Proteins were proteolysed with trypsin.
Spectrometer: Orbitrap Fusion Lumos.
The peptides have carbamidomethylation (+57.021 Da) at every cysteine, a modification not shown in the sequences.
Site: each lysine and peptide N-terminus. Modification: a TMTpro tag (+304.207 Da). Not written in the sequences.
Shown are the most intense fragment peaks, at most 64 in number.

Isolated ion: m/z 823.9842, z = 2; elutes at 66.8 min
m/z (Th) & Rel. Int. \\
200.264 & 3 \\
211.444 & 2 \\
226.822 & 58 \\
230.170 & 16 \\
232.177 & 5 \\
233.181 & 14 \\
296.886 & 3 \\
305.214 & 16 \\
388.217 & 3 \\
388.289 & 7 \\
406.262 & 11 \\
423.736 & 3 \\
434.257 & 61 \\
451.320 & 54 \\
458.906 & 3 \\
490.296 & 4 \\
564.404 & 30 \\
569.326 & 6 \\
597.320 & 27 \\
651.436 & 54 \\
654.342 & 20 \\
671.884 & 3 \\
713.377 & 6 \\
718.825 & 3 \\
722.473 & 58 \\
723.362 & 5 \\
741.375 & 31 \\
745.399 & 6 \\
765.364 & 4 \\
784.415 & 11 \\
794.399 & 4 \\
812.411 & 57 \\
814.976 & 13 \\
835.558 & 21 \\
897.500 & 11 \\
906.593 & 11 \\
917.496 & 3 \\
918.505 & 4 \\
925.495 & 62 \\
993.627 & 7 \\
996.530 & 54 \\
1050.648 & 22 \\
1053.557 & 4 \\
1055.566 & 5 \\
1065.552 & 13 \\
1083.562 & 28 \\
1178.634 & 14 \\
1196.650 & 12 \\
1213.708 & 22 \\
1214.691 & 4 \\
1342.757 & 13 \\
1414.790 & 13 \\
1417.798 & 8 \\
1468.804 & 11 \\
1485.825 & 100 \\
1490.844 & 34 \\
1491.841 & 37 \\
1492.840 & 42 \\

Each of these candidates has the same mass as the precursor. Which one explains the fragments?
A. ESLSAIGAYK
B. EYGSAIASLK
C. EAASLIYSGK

Best fit: B

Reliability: near certain
Peaks accounted for:
b6 925.495
b1 434.257
y4 722.473
b5 812.411
y1 451.320
y3 651.436
b7 996.530
b4 741.375
y2 564.404
b8 1083.562
b2 597.320
y9 1213.708
y8 1050.648
y5 835.558
b3 654.342
whole tag 305.214
b9-H2O 1178.634
b8-H2O 1065.552
p-H2O^2+ 814.976
b9 1196.650
y6 906.593
a5 784.415
a1 406.262
a6 897.500
y7 993.627
a4 713.377
a2 569.326
a8 1055.566
b4-H2O 723.362
b5-H2O 794.399